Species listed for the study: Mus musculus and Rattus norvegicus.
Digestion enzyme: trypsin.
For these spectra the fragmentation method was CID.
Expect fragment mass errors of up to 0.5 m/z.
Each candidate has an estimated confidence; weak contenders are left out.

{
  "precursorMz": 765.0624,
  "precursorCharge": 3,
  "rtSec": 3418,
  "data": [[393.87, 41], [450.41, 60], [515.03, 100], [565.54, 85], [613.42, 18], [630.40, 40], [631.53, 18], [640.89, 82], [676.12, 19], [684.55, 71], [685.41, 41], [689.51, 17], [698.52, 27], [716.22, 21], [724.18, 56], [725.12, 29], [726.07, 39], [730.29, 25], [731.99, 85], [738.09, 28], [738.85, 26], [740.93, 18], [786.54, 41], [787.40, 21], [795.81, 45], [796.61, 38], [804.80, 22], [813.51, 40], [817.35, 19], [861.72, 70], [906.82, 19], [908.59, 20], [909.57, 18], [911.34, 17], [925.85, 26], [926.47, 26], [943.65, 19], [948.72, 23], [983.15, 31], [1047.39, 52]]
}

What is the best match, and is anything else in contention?
AEKDQLQLSC[Trioxidation]TELRQELLK
Est. probability: 0.85

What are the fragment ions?
y(6)++ (393.87) | y(7)++ (450.41) | y(8)++ (515.03) | y(9)++ (565.54) | y(5)-NH3+ (613.42) | y(5)+ (630.40) | y(5)+ 13C (631.53) | y(10)++ (640.89) | y(11)++ (684.55) | y(12)++ (740.93) | y(6)+ (786.54) | y(6)+ 13C (787.40) | y(13)++ (804.80) | b(7)+ (813.51) | y(14)++ (861.72) | b(8)-H2O+ (908.59) | y(15)++ (925.85) | b(8)+ (926.47) | y(16)++ (983.15) | y(17)++ (1047.39)

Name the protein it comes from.
Cytospin-B (Specc1, Q5SXY1, Mus musculus), residues 589 to 607 (other genes whose proteins hold it: 1).

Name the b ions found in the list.
b7 and b8.

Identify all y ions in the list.
y5, y6, y7, y8, y9, y10, y11, y12, y13, y14, y15, y16 and y17.